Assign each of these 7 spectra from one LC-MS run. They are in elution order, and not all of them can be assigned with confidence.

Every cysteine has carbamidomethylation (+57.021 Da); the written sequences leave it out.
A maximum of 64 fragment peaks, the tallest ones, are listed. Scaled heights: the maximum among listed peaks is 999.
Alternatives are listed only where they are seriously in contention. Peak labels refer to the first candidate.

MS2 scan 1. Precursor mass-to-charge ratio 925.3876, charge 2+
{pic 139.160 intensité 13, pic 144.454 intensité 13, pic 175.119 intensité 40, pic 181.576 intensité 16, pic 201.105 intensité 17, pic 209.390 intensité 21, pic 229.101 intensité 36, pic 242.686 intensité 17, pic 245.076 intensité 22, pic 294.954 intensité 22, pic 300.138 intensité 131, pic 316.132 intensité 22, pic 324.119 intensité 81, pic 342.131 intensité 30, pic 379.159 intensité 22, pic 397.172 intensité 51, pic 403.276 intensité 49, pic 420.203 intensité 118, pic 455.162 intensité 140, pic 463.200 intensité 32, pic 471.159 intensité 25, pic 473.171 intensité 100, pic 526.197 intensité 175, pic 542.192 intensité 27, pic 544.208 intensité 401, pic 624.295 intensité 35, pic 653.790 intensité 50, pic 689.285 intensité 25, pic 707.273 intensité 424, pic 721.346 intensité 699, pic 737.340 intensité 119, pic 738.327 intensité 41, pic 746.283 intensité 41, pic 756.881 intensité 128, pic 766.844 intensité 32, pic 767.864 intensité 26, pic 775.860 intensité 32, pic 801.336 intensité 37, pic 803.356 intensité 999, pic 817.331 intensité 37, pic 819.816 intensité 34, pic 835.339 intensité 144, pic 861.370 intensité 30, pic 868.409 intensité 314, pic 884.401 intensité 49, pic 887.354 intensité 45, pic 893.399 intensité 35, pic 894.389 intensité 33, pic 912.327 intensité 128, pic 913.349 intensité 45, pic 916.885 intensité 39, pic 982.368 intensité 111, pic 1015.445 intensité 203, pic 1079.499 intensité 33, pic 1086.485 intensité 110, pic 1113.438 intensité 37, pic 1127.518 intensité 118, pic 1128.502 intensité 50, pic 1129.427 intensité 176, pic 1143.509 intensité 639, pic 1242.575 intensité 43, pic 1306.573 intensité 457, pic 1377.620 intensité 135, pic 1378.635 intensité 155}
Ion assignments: {"y1": 175.119, "y4": 420.203, "y6": 624.295, "y7": 721.346, "y8": 868.409, "y9": 1015.445, "y10": 1086.485, "y11": 1143.509, "y12": 1306.573, "y12^2": 653.790, "y13": 1377.620, "y15^2": 803.356, "b2": 245.076, "b3": 342.131, "b4": 473.171, "b5": 544.208, "b6": 707.273, "b8": 835.339, "b9": 982.368, "b10": 1129.427, "y12-CH4SO": 1242.575, "b3-H2O": 324.119, "b4-H2O": 455.162, "b5-H2O": 526.197, "b7-H2O": 746.283, "prec-NH3^2": 916.885, "internal PM-CO": 201.105, "internal PM": 229.101, "internal PMA": 300.138, "internal PMAY": 463.200}
Peptide call: EDPMAYGAM(ox)FPGFGGMR
Confidence: confident
Monoisotopic mass: 1848.7633 Da
Precursor error: -1.5 ppm
Organism: Homo sapiens

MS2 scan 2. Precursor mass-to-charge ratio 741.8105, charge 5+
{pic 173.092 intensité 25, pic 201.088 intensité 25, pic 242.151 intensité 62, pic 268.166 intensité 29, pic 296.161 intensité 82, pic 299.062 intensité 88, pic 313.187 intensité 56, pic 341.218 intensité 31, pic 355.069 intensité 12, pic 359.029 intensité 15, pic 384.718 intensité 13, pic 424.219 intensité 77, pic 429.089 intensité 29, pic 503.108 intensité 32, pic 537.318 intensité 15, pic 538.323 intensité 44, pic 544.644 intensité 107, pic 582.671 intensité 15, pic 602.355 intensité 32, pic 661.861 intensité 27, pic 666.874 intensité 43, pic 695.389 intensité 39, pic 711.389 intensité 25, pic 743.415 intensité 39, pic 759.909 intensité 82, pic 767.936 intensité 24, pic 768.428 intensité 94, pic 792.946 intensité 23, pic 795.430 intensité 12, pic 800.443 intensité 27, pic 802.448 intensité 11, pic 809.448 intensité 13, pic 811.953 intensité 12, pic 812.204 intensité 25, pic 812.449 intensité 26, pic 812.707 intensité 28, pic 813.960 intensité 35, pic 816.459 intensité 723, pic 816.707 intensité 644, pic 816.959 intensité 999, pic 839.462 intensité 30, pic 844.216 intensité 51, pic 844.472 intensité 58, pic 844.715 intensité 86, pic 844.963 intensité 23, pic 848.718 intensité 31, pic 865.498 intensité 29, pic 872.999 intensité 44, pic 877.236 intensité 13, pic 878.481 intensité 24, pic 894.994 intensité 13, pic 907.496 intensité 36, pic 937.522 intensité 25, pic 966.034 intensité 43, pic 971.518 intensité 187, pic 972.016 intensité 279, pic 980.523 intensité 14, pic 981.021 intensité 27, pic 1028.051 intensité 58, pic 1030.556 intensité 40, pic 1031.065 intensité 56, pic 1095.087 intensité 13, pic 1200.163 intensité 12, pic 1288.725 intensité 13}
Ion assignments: {"y3": 341.218, "y7": 768.428, "y7^2": 384.718, "y8": 839.462, "y12^2": 661.861, "y13^2": 711.389, "y14^2": 767.936, "y15^2": 816.459, "y15^3": 544.644, "y16^2": 872.999, "y17^2": 937.522, "y18^2": 966.034, "y19^2": 1030.556, "b2": 201.088, "b18^2": 980.523, "b3-H2O": 296.161, "b4-H2O": 424.219, "b12-H2O": 1288.725, "b15-H2O^2": 813.960, "b16-H2O^2": 878.481, "b17-NH3^2": 907.496, "b18-H2O^2": 971.518, "b18-NH3^2": 972.016, "b19-H2O^2": 1028.051, "a2": 173.092, "internal LQ": 242.151, "internal VAP": 268.166, "internal ALQ": 313.187, "y15^2 isotope": 816.959, "b18^2 isotope": 981.021, "y19^2 isotope": 1031.065}
Peptide call: EALQPPIHLGHLPLQEGELPLVQQQVAPSDKPPK selected as M+1
Confidence: fairly confident
Monoisotopic mass: 3703.0097 Da
Organism: Homo sapiens

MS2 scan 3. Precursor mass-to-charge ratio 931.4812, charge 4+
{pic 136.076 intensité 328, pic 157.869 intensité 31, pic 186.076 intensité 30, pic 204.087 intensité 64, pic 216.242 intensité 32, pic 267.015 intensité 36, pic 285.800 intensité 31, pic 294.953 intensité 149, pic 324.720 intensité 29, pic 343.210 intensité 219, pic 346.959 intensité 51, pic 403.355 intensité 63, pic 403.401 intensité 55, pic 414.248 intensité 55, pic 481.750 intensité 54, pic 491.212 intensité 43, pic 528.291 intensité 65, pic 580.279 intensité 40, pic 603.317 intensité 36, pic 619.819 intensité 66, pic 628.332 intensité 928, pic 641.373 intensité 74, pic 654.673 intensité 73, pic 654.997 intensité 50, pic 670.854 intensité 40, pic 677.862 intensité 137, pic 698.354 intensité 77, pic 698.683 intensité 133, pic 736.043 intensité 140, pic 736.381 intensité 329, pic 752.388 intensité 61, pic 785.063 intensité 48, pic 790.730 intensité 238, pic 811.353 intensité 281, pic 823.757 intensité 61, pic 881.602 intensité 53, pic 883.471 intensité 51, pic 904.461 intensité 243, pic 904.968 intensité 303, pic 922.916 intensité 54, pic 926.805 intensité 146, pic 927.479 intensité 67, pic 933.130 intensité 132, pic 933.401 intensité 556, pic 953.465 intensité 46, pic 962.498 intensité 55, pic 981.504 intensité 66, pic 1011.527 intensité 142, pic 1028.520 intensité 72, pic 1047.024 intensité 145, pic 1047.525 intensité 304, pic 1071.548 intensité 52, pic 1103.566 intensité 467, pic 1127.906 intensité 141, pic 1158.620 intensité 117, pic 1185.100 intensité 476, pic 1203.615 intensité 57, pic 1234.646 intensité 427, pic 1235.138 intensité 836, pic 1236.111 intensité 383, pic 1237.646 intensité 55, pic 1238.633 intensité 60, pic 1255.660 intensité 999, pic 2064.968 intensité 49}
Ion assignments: {"y3": 343.210, "y4": 414.248, "y5": 528.291, "y6": 641.373, "y8": 883.471, "y10": 1011.527, "y11": 1158.620, "y12": 1255.660, "y12^2": 628.332, "y13^2": 677.862, "b7": 752.388, "b16^2": 904.461, "b16^3": 603.317, "b18^2": 981.504, "b18^3": 654.673, "b19^2": 1047.024, "b19^3": 698.354, "b20^2": 1103.566, "b20^3": 736.043, "b21^2": 1185.100, "b22^2": 1234.646, "y12-NH3": 1238.633, "y12-NH3^2": 619.819, "Y immonium": 136.076, "b19^3 isotope": 698.683, "b20^3 isotope": 736.381, "b16^2 isotope": 904.968, "b19^2 isotope": 1047.525, "b22^2 isotope": 1235.138}
Peptide call: LISHGPM(ox)PQNKQSPLYPGMLYVPFGANQLNAPAR
Confidence: leaning
Next best: LISHGPMPQNKQSPLYPGM(ox)LYVPFGANQLNAPAR (doubtful)
Organism: Homo sapiens

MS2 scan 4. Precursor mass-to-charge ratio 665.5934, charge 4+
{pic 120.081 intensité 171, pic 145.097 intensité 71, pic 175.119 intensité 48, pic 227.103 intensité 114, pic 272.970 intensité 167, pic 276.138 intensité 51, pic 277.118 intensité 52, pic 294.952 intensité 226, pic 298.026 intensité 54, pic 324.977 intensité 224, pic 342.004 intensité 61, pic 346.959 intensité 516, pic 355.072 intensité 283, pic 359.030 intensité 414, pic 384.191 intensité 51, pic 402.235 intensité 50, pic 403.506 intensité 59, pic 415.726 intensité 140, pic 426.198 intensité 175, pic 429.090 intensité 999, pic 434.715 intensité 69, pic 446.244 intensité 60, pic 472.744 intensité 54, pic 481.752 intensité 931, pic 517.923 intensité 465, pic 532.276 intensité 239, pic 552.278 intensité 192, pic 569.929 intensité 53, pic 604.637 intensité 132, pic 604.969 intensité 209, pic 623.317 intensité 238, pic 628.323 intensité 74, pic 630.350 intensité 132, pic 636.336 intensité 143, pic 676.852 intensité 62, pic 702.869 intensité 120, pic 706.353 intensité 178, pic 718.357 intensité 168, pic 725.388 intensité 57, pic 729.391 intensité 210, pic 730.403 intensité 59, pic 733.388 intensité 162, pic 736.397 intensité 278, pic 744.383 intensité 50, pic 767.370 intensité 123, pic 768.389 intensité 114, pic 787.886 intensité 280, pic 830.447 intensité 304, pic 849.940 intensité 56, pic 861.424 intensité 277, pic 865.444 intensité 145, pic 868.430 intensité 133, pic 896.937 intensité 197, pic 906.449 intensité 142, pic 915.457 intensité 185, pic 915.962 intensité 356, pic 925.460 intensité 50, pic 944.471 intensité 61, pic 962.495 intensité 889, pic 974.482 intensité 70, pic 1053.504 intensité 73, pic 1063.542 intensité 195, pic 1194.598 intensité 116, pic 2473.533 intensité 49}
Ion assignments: {"y1": 175.119, "y4": 552.278, "y5": 623.317, "y6": 736.397, "y7": 865.444, "y8": 962.495, "y8^2": 481.752, "y9": 1063.542, "y9^2": 532.276, "y12^2": 702.869, "y17^2": 915.457, "b2": 276.138, "b4": 446.244, "b7": 729.391, "b8": 830.447, "b8^2": 415.726, "b13^2": 628.323, "b14^2": 676.852, "b15^2": 733.388, "y8-H2O^2": 472.744, "y17-H2O^2": 906.449, "internal PE": 227.103, "internal PAAAD": 426.198, "y17^2 isotope": 915.962}
Peptide call: M(ox)KGLPSVTPAAADPLMTPELADVYR
Confidence: confident
Monoisotopic mass: 2658.3397 Da
Precursor error: +1.8 ppm
Organism: Homo sapiens

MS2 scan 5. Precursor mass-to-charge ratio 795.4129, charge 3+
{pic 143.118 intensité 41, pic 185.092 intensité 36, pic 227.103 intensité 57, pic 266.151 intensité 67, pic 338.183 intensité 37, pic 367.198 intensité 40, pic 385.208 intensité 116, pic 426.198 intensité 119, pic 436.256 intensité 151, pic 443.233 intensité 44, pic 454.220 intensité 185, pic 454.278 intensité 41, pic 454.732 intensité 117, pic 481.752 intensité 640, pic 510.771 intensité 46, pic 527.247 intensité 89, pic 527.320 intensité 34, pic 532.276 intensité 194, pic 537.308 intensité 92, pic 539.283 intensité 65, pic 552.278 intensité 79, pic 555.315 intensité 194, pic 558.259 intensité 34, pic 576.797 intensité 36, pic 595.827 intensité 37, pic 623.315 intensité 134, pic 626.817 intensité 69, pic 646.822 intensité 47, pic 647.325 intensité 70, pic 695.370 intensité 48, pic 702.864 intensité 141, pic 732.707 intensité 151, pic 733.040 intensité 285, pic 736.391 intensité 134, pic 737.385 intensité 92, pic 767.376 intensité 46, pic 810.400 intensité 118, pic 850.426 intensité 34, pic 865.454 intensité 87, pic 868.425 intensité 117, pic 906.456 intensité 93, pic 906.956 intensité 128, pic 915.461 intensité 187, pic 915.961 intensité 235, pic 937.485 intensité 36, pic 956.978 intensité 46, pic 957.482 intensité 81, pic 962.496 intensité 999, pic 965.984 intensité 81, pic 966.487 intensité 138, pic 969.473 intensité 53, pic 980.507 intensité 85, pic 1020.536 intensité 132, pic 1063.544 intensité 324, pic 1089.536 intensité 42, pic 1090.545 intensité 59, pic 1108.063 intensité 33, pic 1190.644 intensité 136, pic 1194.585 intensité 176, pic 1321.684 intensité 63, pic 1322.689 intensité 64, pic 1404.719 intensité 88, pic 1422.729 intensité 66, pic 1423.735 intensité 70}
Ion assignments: {"y2": 338.183, "y4": 552.278, "y5": 623.315, "y8": 962.496, "y8^2": 481.752, "y9": 1063.544, "y9^2": 532.276, "y10": 1194.585, "y12": 1404.719, "y12^2": 702.864, "y17^2": 915.461, "y18^2": 965.984, "b6": 555.315, "b11": 980.507, "b13": 1190.644, "b14": 1321.684, "b15": 1422.729, "y17-H2O^2": 906.456, "y17-NH3^2": 906.956, "y18-H2O^2": 956.978, "b5-H2O": 436.256, "b6-H2O": 537.308, "a2": 143.118, "a6": 527.320, "internal PS": 185.092, "internal PE": 227.103, "internal PSVT": 385.208, "internal PAAAD": 426.198, "internal PLMT": 443.233, "y17^2 isotope": 915.961, "y18-H2O^2 isotope": 957.482, "y18^2 isotope": 966.487, "b14 isotope": 1322.689, "b15 isotope": 1423.735}
Peptide call: GLPSVTPAAADPLMTPELADVYR
Confidence: confident
Monoisotopic mass: 2383.2093 Da
Precursor error: +3.2 ppm
Organism: Homo sapiens

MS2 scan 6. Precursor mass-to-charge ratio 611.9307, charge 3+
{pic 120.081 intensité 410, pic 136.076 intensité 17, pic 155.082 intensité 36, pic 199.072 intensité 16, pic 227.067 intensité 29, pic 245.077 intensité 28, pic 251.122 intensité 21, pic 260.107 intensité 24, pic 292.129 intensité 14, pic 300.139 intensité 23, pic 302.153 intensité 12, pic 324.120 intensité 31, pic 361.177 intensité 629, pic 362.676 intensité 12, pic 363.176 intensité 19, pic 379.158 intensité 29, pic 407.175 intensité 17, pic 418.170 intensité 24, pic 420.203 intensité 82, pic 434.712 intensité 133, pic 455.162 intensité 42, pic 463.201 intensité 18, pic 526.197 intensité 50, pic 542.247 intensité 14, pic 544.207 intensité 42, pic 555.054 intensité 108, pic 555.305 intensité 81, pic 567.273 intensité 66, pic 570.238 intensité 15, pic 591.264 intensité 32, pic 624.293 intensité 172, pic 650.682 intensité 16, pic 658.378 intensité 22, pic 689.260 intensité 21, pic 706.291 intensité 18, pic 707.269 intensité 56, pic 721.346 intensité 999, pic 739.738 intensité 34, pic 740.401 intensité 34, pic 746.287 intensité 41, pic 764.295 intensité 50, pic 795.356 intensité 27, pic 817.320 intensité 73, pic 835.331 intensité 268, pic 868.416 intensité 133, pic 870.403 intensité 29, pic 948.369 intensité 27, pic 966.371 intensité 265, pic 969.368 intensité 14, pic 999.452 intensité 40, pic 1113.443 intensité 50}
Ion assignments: {"y4": 420.203, "y5": 567.273, "y6": 624.293, "y7": 721.346, "y7^2": 361.177, "y8": 868.416, "y8^2": 434.712, "y9": 999.452, "y15^2": 795.356, "b2": 245.077, "b5": 544.207, "b6": 707.269, "b7": 764.295, "b8": 835.331, "b9": 966.371, "b10": 1113.443, "b2-H2O": 227.067, "b3-H2O": 324.120, "b4-H2O": 455.162, "b5-H2O": 526.197, "b6-H2O": 689.260, "b7-H2O": 746.287, "b8-H2O": 817.320, "b9-H2O": 948.369, "internal PG": 155.082, "internal GAM": 260.107, "internal AYG": 292.129, "internal PMA": 300.139, "internal FPG": 302.153, "internal GAMF": 407.175, "internal PMAY": 463.201, "internal PMAYGA": 591.264, "F immonium": 120.081, "Y immonium": 136.076}
Peptide call: EDPMAYGAMFPGFGGMR
Confidence: confident
Monoisotopic mass: 1832.7684 Da
Precursor error: +1.0 ppm
Organism: Homo sapiens

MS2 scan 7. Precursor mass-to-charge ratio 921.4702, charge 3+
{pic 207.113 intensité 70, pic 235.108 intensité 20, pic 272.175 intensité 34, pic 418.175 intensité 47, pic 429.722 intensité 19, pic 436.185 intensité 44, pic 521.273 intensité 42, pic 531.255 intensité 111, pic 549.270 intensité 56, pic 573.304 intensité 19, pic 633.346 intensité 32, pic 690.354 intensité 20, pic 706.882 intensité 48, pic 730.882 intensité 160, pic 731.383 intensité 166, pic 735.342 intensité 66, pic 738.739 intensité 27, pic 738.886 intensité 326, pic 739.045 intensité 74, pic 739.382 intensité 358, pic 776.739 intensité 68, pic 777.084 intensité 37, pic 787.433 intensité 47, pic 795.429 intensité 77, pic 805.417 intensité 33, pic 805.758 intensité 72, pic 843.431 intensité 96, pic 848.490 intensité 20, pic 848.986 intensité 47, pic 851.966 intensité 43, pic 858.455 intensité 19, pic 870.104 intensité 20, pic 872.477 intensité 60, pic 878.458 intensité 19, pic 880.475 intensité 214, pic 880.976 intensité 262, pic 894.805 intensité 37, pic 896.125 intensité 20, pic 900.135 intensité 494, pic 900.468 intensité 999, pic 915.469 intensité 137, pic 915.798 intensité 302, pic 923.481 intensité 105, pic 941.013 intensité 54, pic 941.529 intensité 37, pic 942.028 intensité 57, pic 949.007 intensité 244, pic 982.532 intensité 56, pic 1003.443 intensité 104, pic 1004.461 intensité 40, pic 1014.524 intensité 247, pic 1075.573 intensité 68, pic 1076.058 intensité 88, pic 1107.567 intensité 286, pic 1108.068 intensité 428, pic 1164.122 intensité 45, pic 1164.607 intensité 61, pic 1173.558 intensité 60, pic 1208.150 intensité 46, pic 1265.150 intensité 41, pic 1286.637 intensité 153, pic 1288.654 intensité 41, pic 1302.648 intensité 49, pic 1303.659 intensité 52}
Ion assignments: {"y2": 272.175, "y6": 858.455, "y6^2": 429.722, "y9^2": 573.304, "y11^2": 690.354, "y12^2": 738.886, "y13^2": 795.429, "y14^2": 851.966, "y15^2": 880.475, "y16^2": 949.007, "y17^2": 1014.524, "y18^2": 1107.567, "y19^2": 1164.122, "y20^3": 805.417, "y21^3": 843.431, "b2": 235.108, "b4": 436.185, "b5": 549.270, "b6": 735.342, "b8": 1003.443, "b10": 1173.558, "b11": 1286.637, "y8-NH3^2": 521.273, "y12-CH4SO^2": 706.882, "y17-CH4SO^2": 982.532, "y18-CH4SO^2": 1075.573, "b4-H2O": 418.175, "b5-H2O": 531.255, "a2": 207.113, "prec-CH4SO^3": 900.135, "prec-H2O^3": 915.469, "prec-NH3^3": 915.798, "y12^2 isotope": 739.382, "y20^3 isotope": 805.758, "y15^2 isotope": 880.976, "prec-CH4SO^3 isotope": 900.468, "y18^2 isotope": 1108.068}
Peptide call: SFNSLWMHGLLPPHSSLPWM(ox)RPR
Confidence: confident
Monoisotopic mass: 2761.3734 Da
Precursor error: +5.6 ppm
Organism: Homo sapiens

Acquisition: Organism of origin: Homo sapiens. Proteins were cut into peptides with trypsin. Fragmentation used: HCD.